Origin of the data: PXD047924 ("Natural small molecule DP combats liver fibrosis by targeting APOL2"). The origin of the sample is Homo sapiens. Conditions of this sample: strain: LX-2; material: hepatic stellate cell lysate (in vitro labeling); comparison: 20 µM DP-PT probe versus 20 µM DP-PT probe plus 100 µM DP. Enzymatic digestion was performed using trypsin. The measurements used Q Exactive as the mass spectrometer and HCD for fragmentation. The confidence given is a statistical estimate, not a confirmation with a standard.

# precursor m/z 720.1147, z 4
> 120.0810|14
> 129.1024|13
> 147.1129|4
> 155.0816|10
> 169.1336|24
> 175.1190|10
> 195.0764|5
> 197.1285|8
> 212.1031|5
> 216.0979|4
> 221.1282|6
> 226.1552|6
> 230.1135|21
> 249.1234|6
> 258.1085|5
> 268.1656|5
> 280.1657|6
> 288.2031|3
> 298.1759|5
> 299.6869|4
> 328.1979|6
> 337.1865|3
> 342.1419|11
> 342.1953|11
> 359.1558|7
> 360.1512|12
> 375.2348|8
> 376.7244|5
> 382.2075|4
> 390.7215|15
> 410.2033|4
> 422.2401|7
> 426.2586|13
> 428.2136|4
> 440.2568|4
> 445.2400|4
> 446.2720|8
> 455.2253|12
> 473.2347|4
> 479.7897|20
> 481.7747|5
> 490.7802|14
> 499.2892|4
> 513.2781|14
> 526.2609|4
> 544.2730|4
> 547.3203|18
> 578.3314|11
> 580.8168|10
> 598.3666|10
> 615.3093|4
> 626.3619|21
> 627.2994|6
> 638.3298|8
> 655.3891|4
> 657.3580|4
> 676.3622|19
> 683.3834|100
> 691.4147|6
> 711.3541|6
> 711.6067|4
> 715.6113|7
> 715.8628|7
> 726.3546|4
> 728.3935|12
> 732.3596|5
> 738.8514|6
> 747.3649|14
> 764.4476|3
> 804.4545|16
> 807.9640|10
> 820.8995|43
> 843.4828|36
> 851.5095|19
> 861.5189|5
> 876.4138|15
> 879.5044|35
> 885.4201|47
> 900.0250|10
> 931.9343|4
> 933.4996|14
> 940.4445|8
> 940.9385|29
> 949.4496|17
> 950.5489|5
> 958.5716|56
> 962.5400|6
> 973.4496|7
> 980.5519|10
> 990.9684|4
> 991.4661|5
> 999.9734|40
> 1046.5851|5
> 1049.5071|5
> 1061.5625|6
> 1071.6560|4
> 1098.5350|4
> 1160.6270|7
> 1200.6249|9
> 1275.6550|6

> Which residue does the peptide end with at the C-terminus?
R (arginine).

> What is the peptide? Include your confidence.
- VREQLGPVTQEFW[+31.9898]DNLEKETASLR - fairly high, 90%

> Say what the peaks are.
120.0810 (b2-NH3++), 155.0816 (internal GP), 169.1336 (internal PV-CO), 175.1190 (y1), 197.1285 (internal PV), 212.1031 (internal TQ-H2O), 230.1135 (internal TQ), 258.1085 (internal EQ), 268.1656 (internal LGP), 280.1657 (internal PVT-H2O), 288.2031 (y2), 298.1759 (internal PVT), 342.1953 (b6++), 359.1558 (internal TQE), 375.2348 (y3), 382.2075 (b7-NH3++), 390.7215 (b7++), 428.2136 (internal EQLG), 440.2568 (b8++), 446.2720 (y4), 481.7747 (b9-H2O++), 490.7802 (b9++), 513.2781 (b4), 547.3203 (y5), 580.8168 (y10++), 598.3666 (a5), 626.3619 (b5), 638.3298 (y11++), 655.3891 (a6), 676.3622 (y6), 683.3834 (b6), 715.6113 (precursor-H2O++++), 715.8628 (precursor-NH3++++), 732.3596 (y18+++), 738.8514 (y12-NH3++), 747.3649 (y12++), 804.4545 (y7), 820.8995 (y13++), 851.5095 (a8), 876.4138 (y14-H2O++), 879.5044 (b8), 885.4201 (y14++), 933.4996 (y8), 940.4445 (y15-H2O++), 940.9385 (y15-NH3++), 949.4496 (y15++), 962.5400 (b9-H2O), 980.5519 (b9), 990.9684 (y16-H2O++), 991.4661 (y16-NH3++), 999.9734 (y16++), 1046.5851 (y9), 1049.5071 (y17++), 1160.6270 (y10), 1275.6550 (y11)

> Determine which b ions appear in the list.
b4, b5, b6, b7, b8 and b9.